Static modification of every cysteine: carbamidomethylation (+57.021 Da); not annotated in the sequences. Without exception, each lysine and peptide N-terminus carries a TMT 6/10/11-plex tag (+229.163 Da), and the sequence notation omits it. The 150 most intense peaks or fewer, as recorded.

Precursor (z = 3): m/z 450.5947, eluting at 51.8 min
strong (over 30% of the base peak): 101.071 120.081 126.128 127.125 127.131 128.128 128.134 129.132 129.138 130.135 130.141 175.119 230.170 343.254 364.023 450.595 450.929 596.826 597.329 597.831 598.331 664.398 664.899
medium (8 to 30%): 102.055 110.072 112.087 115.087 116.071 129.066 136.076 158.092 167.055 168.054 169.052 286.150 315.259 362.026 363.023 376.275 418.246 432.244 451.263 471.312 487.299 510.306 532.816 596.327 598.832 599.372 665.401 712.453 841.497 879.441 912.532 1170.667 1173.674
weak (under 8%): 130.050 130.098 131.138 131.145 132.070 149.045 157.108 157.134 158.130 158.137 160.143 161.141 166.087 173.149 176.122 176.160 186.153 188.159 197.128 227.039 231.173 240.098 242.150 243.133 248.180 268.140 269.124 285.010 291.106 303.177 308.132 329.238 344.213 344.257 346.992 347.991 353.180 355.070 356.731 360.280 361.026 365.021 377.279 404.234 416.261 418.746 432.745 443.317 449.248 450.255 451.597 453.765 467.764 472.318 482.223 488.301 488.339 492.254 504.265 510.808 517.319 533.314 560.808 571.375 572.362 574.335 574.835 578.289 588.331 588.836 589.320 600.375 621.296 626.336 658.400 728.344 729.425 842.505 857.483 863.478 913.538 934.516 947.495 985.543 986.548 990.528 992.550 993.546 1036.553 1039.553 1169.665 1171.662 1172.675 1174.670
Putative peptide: IQQLEALQR with a sodium ion in place of a proton (+21.982 Da); the site is not settled
Reliability: 90%
Protein's organism: Homo sapiens
Marked peaks:
101.071  imm. Q
112.087  imm. R-NH3
126.128  reporter ion
127.125  reporter ion
127.131  reporter ion
128.128  reporter ion
128.134  reporter ion
129.132  reporter ion
129.138  reporter ion
130.135  reporter ion
130.141  reporter ion
131.138  reporter ion
131.145  reporter ion
157.108  y1-H2O
158.092  y1-NH3
175.119  y1
176.122  y1 M+1
230.170  whole tag
231.173  whole tag M+1
286.150  y2-NH3
303.177  y2
315.259  a1
343.254  b1
344.257  b1 M+1
416.261  y3
443.317  a2
450.595  parent³⁺
450.929  parent³⁺ M+1
451.263  parent³⁺ M+2
451.597  parent³⁺ M+3
471.312  b2
472.318  b2 M+1
487.299  y4
488.301  y4 M+1
504.265  y8²⁺
571.375  a3
599.372  b3
600.375  b3 M+1
621.296  y5-NH3
712.453  b4
863.478  b5
934.516  b6

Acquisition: Sampled organism(s): Homo sapiens. Enzymatic digestion was performed using trypsin. Fragment spectra were generated by HCD and measured on Q Exactive.